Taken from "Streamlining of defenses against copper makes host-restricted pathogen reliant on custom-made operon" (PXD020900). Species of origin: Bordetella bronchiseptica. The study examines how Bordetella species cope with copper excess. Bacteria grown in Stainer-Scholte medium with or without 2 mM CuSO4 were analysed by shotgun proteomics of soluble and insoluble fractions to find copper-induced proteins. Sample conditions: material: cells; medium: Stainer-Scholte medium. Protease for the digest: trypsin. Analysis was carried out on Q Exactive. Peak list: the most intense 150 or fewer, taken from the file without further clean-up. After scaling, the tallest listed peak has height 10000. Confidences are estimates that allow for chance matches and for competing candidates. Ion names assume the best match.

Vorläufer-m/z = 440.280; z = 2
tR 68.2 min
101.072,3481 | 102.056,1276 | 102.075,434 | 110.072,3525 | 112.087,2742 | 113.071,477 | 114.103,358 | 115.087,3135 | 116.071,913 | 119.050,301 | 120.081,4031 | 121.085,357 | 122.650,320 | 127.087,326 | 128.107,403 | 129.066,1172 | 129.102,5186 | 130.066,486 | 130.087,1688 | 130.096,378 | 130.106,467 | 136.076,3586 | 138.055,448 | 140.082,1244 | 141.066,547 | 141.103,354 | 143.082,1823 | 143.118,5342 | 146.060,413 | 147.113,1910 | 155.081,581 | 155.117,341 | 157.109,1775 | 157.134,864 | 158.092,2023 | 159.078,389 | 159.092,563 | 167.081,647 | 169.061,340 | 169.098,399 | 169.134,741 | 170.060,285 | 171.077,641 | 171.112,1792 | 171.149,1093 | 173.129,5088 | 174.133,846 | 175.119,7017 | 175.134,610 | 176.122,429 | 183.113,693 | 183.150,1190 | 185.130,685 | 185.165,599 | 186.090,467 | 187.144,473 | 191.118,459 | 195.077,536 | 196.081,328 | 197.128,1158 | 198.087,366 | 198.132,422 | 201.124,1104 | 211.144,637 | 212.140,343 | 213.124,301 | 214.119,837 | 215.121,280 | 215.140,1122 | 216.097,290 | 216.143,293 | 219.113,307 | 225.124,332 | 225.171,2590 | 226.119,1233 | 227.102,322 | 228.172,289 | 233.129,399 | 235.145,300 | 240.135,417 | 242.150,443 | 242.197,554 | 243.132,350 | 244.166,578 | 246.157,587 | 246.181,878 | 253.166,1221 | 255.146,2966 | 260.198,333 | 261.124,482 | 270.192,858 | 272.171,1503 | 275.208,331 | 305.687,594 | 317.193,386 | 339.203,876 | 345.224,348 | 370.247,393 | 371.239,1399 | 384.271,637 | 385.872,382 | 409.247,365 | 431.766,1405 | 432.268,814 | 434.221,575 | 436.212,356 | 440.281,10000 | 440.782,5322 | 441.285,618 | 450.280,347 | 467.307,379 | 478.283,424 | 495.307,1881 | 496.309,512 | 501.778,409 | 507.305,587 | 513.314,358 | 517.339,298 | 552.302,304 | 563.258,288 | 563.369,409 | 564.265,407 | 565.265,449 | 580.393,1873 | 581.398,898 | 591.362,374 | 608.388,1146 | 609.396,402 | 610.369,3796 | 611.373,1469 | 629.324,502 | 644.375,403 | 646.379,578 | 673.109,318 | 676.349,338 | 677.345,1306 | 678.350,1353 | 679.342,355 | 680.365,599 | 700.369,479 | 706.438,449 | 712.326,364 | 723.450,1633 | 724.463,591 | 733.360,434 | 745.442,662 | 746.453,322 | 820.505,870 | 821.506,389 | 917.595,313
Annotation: 175.119: y1 +R; 272.171: y2 +P; 513.314: y4 +QL; 610.369: y5 +P; 305.687: y5^2; 723.450: y6 +L; 270.192: b2 +RL; 495.307: b4 +PQ; 608.388: b5 +L; 157.109: y1-H2O; 158.092: y1-NH3; 255.146: y2-NH3; 253.166: b2-NH3; 478.283: b4-NH3; 591.362: b5-NH3; 242.197: a2; 467.307: a4; 580.393: a5; 431.766: prec-NH3^2; 440.281: prec^2; 339.203: int(LPQ); 101.072: immonium Q; 112.087: immonium R-NH3; 102.075: immonium Q iso1; 176.122: y1 iso1; 432.268: prec-NH3^2 iso1; 440.782: prec^2 iso1; 441.285: prec^2 iso2; 496.309: b4 iso1; 581.398: a5 iso1; 609.396: b5 iso1; 611.373: y5 iso1
Best hit: RLPQLPR (confidence 99%)
Mods: none
Molecular formula: C39H70N14O9
Matched intensity: 38%
Bonds covered: 6 of 6
Stretches of unproven order: none